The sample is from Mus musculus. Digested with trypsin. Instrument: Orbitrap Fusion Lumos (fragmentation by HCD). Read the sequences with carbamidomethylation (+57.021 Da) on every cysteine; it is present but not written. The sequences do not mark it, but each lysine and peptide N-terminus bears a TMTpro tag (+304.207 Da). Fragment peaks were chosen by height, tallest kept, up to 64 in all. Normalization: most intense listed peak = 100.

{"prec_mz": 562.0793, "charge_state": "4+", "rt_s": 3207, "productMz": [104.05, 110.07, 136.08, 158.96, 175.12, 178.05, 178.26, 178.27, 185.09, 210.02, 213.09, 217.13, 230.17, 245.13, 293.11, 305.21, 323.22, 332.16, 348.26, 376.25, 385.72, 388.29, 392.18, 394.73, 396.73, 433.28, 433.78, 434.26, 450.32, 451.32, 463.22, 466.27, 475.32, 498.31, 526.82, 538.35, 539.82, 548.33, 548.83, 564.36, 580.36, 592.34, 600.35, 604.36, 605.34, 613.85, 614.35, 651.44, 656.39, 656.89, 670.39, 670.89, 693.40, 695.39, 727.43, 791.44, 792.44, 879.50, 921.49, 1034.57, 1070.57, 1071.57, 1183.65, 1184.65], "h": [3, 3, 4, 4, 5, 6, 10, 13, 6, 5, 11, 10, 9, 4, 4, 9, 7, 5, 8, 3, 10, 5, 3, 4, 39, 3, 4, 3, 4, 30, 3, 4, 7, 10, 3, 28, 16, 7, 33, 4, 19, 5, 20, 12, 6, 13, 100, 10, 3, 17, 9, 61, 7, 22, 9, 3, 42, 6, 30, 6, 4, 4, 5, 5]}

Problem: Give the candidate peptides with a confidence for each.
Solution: EKETMIIPDEK 99%

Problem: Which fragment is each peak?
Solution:
- 104.05: M immonium
- 185.09: int(PD-CO)
- 213.09: int(PD)
- 305.21: cleaved tag
- 396.73: y4++
- 433.78: b2++
- 434.26: b1
- 451.32: y1
- 498.31: b3++
- 539.82: b4-H2O++
- 548.83: b4++
- 580.36: y2
- 605.34: b5-H2O++
- 614.35: b5++
- 670.89: b6++
- 695.39: y3
- 727.43: b7++
- 792.44: y4

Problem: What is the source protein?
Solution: Mimecan (Ogn, Q62000), residues 59 to 69.

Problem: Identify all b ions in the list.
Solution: b1, b2, b3, b4, b5, b6 and b7.

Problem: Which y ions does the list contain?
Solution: y1, y2, y3 and y4.